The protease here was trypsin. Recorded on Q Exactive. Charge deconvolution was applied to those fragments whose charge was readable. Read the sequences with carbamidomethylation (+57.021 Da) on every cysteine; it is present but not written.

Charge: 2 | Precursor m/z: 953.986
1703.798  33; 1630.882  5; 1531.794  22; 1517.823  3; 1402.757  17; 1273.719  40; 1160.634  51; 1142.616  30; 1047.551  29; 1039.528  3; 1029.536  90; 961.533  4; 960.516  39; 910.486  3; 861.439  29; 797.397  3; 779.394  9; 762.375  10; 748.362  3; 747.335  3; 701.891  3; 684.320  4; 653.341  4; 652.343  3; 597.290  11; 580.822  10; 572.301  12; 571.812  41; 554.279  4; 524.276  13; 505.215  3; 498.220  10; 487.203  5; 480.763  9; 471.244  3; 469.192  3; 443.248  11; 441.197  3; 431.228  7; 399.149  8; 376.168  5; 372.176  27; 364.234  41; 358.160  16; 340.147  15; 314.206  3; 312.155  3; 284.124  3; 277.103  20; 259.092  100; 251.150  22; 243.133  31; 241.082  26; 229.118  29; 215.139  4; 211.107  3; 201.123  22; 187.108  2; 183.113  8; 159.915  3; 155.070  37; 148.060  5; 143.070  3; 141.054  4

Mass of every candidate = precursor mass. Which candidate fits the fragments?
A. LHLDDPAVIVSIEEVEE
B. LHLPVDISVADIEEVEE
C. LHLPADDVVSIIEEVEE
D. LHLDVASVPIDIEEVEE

The answer is C.

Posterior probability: 0.99
Explained peaks: 148.060 = y1, 277.103 = y2, 376.168 = y3, 505.215 = y4, 747.335 = y6, 251.150 = b2, 364.234 = b3, 762.375 = b7, 861.439 = b8, 431.228 = b8 2+, 960.516 = b9, 480.763 = b9 2+, 1047.551 = b10, 524.276 = b10 2+, 1160.634 = b11, 580.822 = b11 2+, 1273.719 = b12, 1402.757 = b13, 701.891 = b13 2+, 1531.794 = b14, 1630.882 = b15, 259.092 = y2-H2O, 358.160 = y3-H2O, 487.203 = y4-H2O, 1029.536 = b10-H2O, 1142.616 = b11-H2O, 571.812 = b11-H2O 2+, 183.113 = internal SI-H2O, 187.108 = internal VS, 201.123 = internal SI, 211.107 = internal EV-H2O, 215.139 = internal IE-CO, 229.118 = internal EV, 243.133 = internal IE, 284.124 = internal PAD, 314.206 = internal SII, 372.176 = internal IEE, 399.149 = internal PADD, 443.248 = internal SIIE, 471.244 = internal IEEV, 498.220 = internal PADDV, 597.290 = internal PADDVV